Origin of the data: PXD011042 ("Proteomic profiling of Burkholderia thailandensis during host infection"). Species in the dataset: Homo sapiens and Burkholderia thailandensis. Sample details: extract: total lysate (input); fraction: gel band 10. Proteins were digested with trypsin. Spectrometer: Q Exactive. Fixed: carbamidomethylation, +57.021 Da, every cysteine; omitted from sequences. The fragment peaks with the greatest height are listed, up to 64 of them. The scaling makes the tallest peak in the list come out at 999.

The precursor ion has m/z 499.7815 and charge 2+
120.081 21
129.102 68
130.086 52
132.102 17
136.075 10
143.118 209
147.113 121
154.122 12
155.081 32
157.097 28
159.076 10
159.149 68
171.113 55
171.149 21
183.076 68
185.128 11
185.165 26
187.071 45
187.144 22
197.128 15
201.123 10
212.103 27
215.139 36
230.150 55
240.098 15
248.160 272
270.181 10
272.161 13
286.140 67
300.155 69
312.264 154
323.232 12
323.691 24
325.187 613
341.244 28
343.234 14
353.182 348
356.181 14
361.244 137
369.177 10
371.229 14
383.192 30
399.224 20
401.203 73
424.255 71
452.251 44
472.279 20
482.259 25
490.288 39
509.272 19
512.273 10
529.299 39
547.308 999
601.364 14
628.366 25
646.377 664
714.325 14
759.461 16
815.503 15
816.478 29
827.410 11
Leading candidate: [-17.0265]-QAGLVGELTK - 0.99
PTMs: cyclisation to pyroglutamate on the N-terminus
Monoisotopic mass: 997.5444 Da
Precursor error: +4.0 ppm
Matched intensity: 89%
Bond coverage: 8 of 9
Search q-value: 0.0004
From protein: Large ribosomal subunit protein uL15 (rplO, Q2SU46)
Position in protein: 97-106
Order not fixed by the main ion series: Q1-A2
Assignments:
- y1-H2O+, 129.102
- y1-NH3+, 130.086
- GL-CO internal, 143.118
- y1+, 147.113
- a2+, 155.081
- VG internal, 157.097
- GE-CO internal, 159.076
- GL internal, 171.113
- b2+, 183.076
- GE internal, 187.071
- LT-CO internal, 187.144
- LT-H2O internal, 197.128
- a3+, 212.103
- LT internal, 215.139
- y2-H2O+, 230.150
- b3+, 240.098
- y2+, 248.160
- GLV internal, 270.181
- VGE internal, 286.140
- GEL internal, 300.155
- y6++, 323.691
- a4+, 325.187
- y3-H2O+, 343.234
- b4+, 353.182
- y3+, 361.244
- y7-H2O++, 371.229
- LVGE internal, 399.224
- GELT internal, 401.203
- a5+, 424.255
- b5+, 452.251
- y4-H2O+, 472.279
- y4+, 490.288
- b6+, 509.272
- y5-H2O+, 529.299
- y5+, 547.308
- y6-H2O+, 628.366
- y6+, 646.377
- y7+, 759.461
- y8+, 816.478